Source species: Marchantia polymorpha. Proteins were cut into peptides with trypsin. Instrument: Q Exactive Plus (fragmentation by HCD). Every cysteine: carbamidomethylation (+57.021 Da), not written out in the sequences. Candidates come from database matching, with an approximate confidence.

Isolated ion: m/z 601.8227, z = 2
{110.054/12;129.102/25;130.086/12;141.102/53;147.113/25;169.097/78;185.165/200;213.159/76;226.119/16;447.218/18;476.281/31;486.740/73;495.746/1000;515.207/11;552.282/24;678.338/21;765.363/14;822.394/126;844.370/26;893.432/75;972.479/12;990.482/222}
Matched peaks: 147.113 = y_1 +K | 476.281 = y_5 | 678.338 = y_7 +SD | 765.363 = y_8 +S | 822.394 = y_9 +G | 893.432 = y_10 +A | 447.218 = y_10^2+ | 990.482 = y_11 +P | 495.746 = y_11^2+ | 552.282 = y_12^2+ +I | 213.159 = b_2 +VI | 129.102 = y_1-H2O | 130.086 = y_1-NH3 | 972.479 = y_11-H2O | 486.740 = y_11-H2O^2+ | 185.165 = a_2 | 141.102 = PA-CO internal | 169.097 = PA internal | 226.119 = PAG internal | 515.207 = PAGSSD internal
Top candidate: VIPAGSSDGGSKK
How sure: 99%
Calculated mass: 1201.6303 Da; Mass error: +0.5 ppm; Share of listed intensity explained: 98%; Backbone bonds with an ion: 8 of 12; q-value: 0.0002; Order taken from the database: S7-D8, G9-K12